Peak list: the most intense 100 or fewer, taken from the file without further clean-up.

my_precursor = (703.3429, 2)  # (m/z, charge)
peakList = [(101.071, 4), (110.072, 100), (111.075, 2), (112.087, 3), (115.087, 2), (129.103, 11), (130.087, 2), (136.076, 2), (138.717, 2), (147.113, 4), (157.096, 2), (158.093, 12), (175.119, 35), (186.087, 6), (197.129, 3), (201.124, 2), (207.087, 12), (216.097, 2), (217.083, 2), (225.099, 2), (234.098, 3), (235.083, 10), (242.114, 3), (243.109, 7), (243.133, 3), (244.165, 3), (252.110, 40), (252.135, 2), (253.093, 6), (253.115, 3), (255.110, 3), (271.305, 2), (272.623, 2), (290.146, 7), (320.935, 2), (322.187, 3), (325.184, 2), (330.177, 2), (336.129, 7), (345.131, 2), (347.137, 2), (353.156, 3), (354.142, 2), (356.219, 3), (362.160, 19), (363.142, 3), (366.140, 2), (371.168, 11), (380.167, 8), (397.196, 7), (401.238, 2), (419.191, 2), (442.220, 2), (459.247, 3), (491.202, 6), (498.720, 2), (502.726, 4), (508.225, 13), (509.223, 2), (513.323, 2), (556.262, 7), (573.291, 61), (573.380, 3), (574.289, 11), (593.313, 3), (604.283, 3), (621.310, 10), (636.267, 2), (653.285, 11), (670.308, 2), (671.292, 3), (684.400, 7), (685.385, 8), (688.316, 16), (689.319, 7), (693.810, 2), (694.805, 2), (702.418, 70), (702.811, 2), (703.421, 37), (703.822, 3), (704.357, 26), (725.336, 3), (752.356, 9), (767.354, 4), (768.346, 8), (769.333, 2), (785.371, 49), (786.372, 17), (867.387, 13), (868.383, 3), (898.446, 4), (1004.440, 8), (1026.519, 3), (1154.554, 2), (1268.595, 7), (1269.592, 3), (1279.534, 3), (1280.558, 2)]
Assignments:
- imm(Q), 101.071
- imm(H), 110.072
- imm(H) isotope, 111.075
- imm(R-NH3), 112.087
- y1-NH3, 158.093
- y1, 175.119
- b2-H2O, 234.098
- b2-NH3, 235.083
- internal NQ, 243.109
- b2, 252.110
- b2 isotope, 253.115
- y2, 322.187
- b3-H2O, 362.160
- b3-NH3, 363.142
- internal NQQ, 371.168
- b3, 380.167
- y3-NH3, 442.220
- y3, 459.247
- b4-NH3, 491.202
- b4, 508.225
- y4-NH3, 556.262
- y4, 573.291
- y4 isotope, 574.289
- a5, 593.313
- b5-NH3, 604.283
- b5, 621.310
- y5-NH3, 671.292
- y5, 688.316
- y5 isotope, 689.319
- y6-NH3, 768.346
- y6, 785.371
- y6 isotope, 786.372
- y7, 898.446
- y8, 1026.519
- y9, 1154.554
- y10, 1268.595
- y10 isotope, 1269.592
Peptide call: HNQQIPN[Deamidated]NHFR, 0.95
Mods: deamidation on N7; Chemical formula: C60H88N22O18; Theoretical neutral mass: 1404.6647 Da; Mass error: +4.7 ppm; Explained intensity: 59%; Source protein: 60S ribosomal protein L13 (un-25, Q7S709); Protein positions: 5-15; Species: Neurospora crassa; Neutral mass: 1404.671 Da

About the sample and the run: This sample is of Neurospora crassa origin. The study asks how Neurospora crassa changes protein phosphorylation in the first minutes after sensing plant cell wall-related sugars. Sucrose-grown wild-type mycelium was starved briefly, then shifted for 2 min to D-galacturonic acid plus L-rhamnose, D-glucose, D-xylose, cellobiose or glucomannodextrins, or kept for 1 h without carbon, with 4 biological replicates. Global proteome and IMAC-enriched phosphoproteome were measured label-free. Sample details: strain: FGSC 2489; genotype: wild type; medium: Vogel's salts, pre-grown on 2% sucrose; treatment: cellobiose; dose: 0.5%; time: 2 minute. Digestion: trypsin. The instrument used was Q Exactive.